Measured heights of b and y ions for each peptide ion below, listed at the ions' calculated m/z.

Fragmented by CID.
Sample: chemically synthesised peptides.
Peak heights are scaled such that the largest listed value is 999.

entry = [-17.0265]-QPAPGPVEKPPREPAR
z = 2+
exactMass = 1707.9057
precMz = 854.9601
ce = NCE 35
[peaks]
m=246.16 h=10 <y2>, m=343.21 h=879 <y3>,
m=377.18 h=50 <b4>, m=434.20 h=430 <b5>,
m=444.23 h=120 <b9++>, m=472.25 h=240 <y4>,
m=475.78 h=809 <y8++>, m=531.26 h=140 <b6>,
m=540.30 h=50 <y9++>, m=541.29 h=30 <b11++>,
m=589.84 h=20 <y10++>, m=619.34 h=20 <b12++>,
m=628.35 h=70 <y5>, m=630.32 h=280 <b7>,
m=638.36 h=270 <y11++>, m=666.87 h=420 <y12++>,
m=683.86 h=80 <b13++>, m=715.40 h=779 <y13++>,
m=725.41 h=80 <y6>, m=732.39 h=50 <b14++>,
m=750.92 h=549 <y14++>, m=759.37 h=100 <b8>,
m=767.90 h=90 <b15++>, m=799.44 h=100 <y15++>,
m=822.46 h=889 <y7>, m=887.46 h=10 <b9>,
m=950.55 h=470 <y8>, m=984.51 h=90 <b10>,
m=1079.60 h=70 <y9>, m=1081.57 h=40 <b11>,
m=1178.66 h=50 <y10>, m=1237.67 h=230 <b12>,
m=1275.72 h=20 <y11>, m=1332.74 h=30 <y12>,
m=1366.71 h=999 <b13>, m=1534.80 h=270 <b15>

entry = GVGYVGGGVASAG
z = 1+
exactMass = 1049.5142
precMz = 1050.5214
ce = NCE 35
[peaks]
m=377.18 h=10 <b4>, m=476.25 h=10 <b5>,
m=518.26 h=30 <y7>, m=533.27 h=20 <b6>,
m=575.28 h=220 <y8>, m=590.29 h=70 <b7>,
m=647.31 h=70 <b8>, m=674.35 h=130 <y9>,
m=746.38 h=260 <b9>, m=817.42 h=529 <b10>,
m=837.41 h=40 <y10>, m=894.43 h=180 <y11>,
m=904.45 h=390 <b11>, m=975.49 h=999 <b12>

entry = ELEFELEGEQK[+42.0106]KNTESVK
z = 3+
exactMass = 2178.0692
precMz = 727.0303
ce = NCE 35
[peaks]
m=231.63 h=10 <y4++>, m=243.13 h=20 <b2>,
m=333.21 h=10 <y3>, m=372.18 h=20 <b3>,
m=403.22 h=30 <y7++>, m=488.28 h=40 <y8++>,
m=519.24 h=20 <b4>, m=552.31 h=90 <y9++>,
m=563.30 h=20 <y5>, m=616.83 h=50 <y10++>,
m=645.34 h=390 <y11++>, m=648.29 h=20 <b5>,
m=677.35 h=40 <y6>, m=709.86 h=400 <y12++>,
m=761.37 h=10 <b6>, m=766.40 h=999 <y13++>,
m=830.92 h=839 <y14++>, m=859.42 h=10 <b14++>,
m=890.41 h=20 <b7>, m=904.46 h=729 <y15++>,
m=923.94 h=10 <b15++>, m=968.98 h=440 <y16++>

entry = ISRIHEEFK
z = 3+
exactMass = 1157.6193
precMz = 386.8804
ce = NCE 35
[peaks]
m=147.11 h=30 <y1>, m=276.64 h=20 <y4++>,
m=294.18 h=130 <y2>, m=304.19 h=130 <b5++>,
m=345.17 h=30 <y5++>, m=357.22 h=20 <b3>,
m=368.71 h=140 <b6++>, m=423.22 h=20 <y3>,
m=433.23 h=390 <b7++>, m=470.31 h=20 <b4>,
m=479.76 h=80 <y7++>, m=506.76 h=180 <b8++>,
m=523.27 h=999 <y8++>, m=552.27 h=100 <y4>,
m=607.37 h=30 <b5>

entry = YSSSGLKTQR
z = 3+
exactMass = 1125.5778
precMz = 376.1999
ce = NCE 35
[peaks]
m=251.10 h=110 <b2>, m=266.66 h=20 <y4++>,
m=303.18 h=10 <y2>, m=323.21 h=10 <y5++>,
m=351.72 h=50 <y6++>, m=395.23 h=80 <y7++>,
m=404.23 h=30 <y3>, m=438.75 h=899 <y8++>,
m=482.19 h=999 <b5>

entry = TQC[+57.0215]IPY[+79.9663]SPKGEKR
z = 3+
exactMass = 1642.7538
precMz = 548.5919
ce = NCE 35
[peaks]
m=230.11 h=130 <b2>, m=303.21 h=30 <y2>,
m=390.14 h=70 <b3>, m=489.28 h=20 <y4>,
m=503.23 h=80 <b4>, m=522.75 h=70 <y8++>,
m=571.27 h=589 <y9++>, m=627.82 h=180 <y10++>,
m=671.28 h=40 <b11++>, m=707.83 h=999 <y11++>,
m=1141.54 h=30 <y9>